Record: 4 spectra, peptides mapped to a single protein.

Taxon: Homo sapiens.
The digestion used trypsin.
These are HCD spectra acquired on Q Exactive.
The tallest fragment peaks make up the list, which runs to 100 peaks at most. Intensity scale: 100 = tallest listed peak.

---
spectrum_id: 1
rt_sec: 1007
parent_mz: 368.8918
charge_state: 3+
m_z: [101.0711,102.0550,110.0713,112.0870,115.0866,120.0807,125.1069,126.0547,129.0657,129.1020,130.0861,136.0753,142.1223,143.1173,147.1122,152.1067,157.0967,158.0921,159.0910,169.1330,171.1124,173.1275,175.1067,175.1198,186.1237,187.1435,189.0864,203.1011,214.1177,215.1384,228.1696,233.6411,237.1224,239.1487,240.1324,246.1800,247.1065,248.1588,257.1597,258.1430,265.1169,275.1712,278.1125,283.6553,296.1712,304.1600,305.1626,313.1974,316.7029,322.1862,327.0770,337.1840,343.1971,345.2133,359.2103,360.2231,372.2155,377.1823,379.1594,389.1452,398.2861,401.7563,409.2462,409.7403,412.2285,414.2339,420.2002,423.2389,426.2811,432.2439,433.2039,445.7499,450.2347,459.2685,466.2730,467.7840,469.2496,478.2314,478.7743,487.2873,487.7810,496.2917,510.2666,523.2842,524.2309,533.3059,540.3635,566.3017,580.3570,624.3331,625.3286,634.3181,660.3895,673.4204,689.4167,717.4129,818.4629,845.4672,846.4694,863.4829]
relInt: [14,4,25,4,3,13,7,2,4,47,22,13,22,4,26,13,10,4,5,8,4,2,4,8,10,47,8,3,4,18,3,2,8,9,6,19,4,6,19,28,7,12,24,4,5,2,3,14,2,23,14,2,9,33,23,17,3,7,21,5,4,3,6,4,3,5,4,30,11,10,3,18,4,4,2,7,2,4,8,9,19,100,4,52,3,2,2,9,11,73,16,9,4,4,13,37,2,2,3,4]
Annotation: {"y1 +K": 147.1122, "y2 +Q": 275.1712, "y3 +H": 412.2285, "y4 +G": 469.2496, "y5 +P": 566.3017, "y5++": 283.6553, "y8++ +VRL": 467.7840, "y9++ +G": 496.2917, "b2 +IG": 171.1124, "b4 +VR": 426.2811, "y1-H2O": 129.1020, "y1-NH3": 130.0861, "y2-H2O": 257.1597, "y2-NH3": 258.1430, "y7-NH3": 818.4629, "y8-NH3++": 459.2685, "y9-NH3++": 487.7810, "a2": 143.1173, "a4": 398.2861, "internal GVR": 313.1974, "internal PGHQ": 420.2002, "immonium Q": 101.0711, "immonium H": 110.0713, "immonium R-NH3": 112.0870}
Plausible peptides:
#1 IGVRLPGHQK: 0.99

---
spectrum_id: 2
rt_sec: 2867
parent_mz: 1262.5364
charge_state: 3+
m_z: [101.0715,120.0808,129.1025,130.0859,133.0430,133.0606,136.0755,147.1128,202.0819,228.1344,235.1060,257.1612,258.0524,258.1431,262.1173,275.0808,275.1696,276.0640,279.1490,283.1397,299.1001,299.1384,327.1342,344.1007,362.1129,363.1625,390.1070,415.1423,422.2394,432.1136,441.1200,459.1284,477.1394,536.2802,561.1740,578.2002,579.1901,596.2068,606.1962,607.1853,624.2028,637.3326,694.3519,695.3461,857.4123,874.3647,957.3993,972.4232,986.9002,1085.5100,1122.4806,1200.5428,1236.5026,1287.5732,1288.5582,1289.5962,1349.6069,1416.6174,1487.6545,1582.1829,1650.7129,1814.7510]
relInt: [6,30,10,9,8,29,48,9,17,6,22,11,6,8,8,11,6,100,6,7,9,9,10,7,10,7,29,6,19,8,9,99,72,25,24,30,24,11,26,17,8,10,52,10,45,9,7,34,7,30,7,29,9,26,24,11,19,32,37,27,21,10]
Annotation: {"y1 +K": 147.1128, "y2 +Q": 275.1696, "y3 +F": 422.2394, "y4 +N": 536.2802, "y5 +T": 637.3326, "y6 +G": 694.3519, "y7 +Y": 857.4123, "y8 +D": 972.4232, "y9 +L": 1085.5100, "y10 +D": 1200.5428, "y11 +S": 1287.5732, "y12 +E": 1416.6174, "y13 +A": 1487.6545, "y14 +Y": 1650.7129, "b2 +DC(+57.02)": 276.0640, "b3 +N": 390.1070, "b4 +S": 477.1394, "b5 +F": 624.2028, "b18++": 986.9002, "y1-H2O": 129.1025, "y1-NH3": 130.0859, "y2-H2O": 257.1612, "y2-NH3": 258.1431, "b2-H2O": 258.0524, "b4-H2O": 459.1284, "b5-H2O": 606.1962, "b5-NH3": 607.1853, "a3": 362.1129, "a5": 596.2068, "internal NS": 202.0819, "internal NL": 228.1344, "internal SF": 235.1060, "internal FN": 262.1173, "internal C(+57.02)N": 275.0808, "internal PGGA": 283.1397, "internal YY-CO": 299.1384, "internal YY": 327.1342, "internal TFN": 363.1625, "immonium Q": 101.0715, "immonium F": 120.0808, "immonium C(cam)": 133.0430, "immonium Y": 136.0755}
Plausible peptides:
#1 DC(+57.02)NSFPGGASSC(+57.02)KETFNLYYAESDLDYGTNFQK: 0.99

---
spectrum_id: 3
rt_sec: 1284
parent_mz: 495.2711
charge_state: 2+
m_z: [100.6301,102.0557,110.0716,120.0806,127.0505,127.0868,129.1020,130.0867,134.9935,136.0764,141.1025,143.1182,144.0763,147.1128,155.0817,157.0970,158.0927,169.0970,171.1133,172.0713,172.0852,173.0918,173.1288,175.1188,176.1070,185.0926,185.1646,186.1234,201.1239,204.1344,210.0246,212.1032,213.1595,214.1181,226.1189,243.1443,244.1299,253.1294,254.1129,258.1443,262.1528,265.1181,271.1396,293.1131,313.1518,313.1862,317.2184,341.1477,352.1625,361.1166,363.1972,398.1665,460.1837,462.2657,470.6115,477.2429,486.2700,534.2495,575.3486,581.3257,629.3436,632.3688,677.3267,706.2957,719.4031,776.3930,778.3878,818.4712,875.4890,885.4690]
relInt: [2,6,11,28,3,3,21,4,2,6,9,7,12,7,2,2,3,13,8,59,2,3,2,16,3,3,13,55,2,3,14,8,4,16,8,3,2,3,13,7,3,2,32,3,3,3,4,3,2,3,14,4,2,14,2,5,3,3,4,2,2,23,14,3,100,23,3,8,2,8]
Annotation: {"y1 +R": 175.1188, "y2 +S": 262.1528, "y3 +T": 363.1972, "y4 +V": 462.2657, "y5 +L": 575.3486, "y6 +G": 632.3688, "y7 +S": 719.4031, "y8 +V": 818.4712, "y9 +G": 875.4890, "b2 +NG": 172.0713, "b3 +V": 271.1396, "y1-NH3": 158.0927, "b3-H2O": 253.1294, "b3-NH3": 254.1129, "b4-NH3": 341.1477, "b5-NH3": 398.1665, "a2": 144.0763, "a3": 243.1443, "p-H2O++": 486.2700, "internal GV-CO": 129.1020, "internal GL-CO": 143.1182, "internal GV": 157.0970, "internal GL": 171.1133, "internal VT-CO": 173.1288, "internal LV-CO": 185.1646, "internal VT": 201.1239, "internal LV": 213.1595, "internal GVS-H2O": 226.1189, "internal GVS": 244.1299, "internal SGL": 258.1443}
Plausible peptides:
#1 NGVSGLVTSR: 0.99

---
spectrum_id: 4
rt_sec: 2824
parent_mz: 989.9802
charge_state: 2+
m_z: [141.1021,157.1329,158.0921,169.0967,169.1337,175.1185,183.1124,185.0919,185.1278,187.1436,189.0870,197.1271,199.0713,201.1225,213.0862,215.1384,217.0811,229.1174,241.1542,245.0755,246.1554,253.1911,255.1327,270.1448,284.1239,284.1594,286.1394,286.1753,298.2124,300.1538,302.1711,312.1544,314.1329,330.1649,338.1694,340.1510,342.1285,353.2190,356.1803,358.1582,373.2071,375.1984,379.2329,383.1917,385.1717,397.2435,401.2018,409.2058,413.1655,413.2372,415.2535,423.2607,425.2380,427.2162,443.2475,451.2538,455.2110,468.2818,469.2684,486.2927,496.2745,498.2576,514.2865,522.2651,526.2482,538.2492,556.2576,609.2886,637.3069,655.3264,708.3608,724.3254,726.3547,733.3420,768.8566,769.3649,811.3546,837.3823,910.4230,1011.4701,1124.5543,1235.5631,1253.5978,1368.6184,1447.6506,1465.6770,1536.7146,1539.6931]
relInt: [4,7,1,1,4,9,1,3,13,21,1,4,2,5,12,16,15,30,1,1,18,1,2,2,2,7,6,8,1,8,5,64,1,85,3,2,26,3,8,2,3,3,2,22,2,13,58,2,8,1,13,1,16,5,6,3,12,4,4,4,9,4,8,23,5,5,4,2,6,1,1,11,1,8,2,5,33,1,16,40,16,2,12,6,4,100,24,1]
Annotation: {"y1 +R": 175.1185, "y2 +A": 246.1554, "y3 +E": 375.1984, "y4 +F": 522.2651, "y6 +SD": 724.3254, "y7 +S": 811.3546, "y8 +V": 910.4230, "y9 +T": 1011.4701, "y10 +I": 1124.5543, "y11 +E": 1253.5978, "y12 +D": 1368.6184, "y13 +P": 1465.6770, "y13++": 733.3420, "y14 +A": 1536.7146, "y14++": 768.8566, "b2 +ID": 229.1174, "b3 +T": 330.1649, "b4 +I": 443.2475, "b5 +A": 514.2865, "y1-NH3": 158.0921, "b3-H2O": 312.1544, "b4-H2O": 425.2380, "b5-H2O": 496.2745, "b7-H2O": 708.3608, "a2": 201.1225, "a3": 302.1711, "a4": 415.2535, "a5": 486.2927, "internal AP-CO": 141.1021, "internal IA-CO": 157.1329, "internal AP": 169.0967, "internal PD-CO": 185.0919, "internal IA": 185.1278, "internal TI-CO": 187.1436, "internal DT-CO": 189.0870, "internal TI-H2O": 197.1271, "internal DT-H2O": 199.0713, "internal PD": 213.0862, "internal TI": 215.1384, "internal DT": 217.0811, "internal DE": 245.0755, "internal APD": 284.1239, "internal TIA": 286.1753, "internal DEI-H2O": 340.1510, "internal PDE": 342.1285, "internal DEI": 358.1582, "internal DTIA": 401.2018, "internal APDE": 413.1655, "internal PDEI": 455.2110, "internal PDEIT": 556.2576, "internal PDEITV": 655.3264}
Plausible peptides:
#1 IDTIAPDEITVSSDFEAR: 0.99

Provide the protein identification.
Ephrin type-A receptor 2 (EPHA2, P29317).

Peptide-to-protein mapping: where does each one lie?
DCNSFPGGASSCKETFNLYYAESDLDYGTNFQK (104-136), IDTIAPDEITVSSDFEAR (142-159), NGVSGLVTSR (416-425), IGVRLPGHQK (947-956).

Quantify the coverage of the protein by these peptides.
That is 71 of 976 residues, so 7%.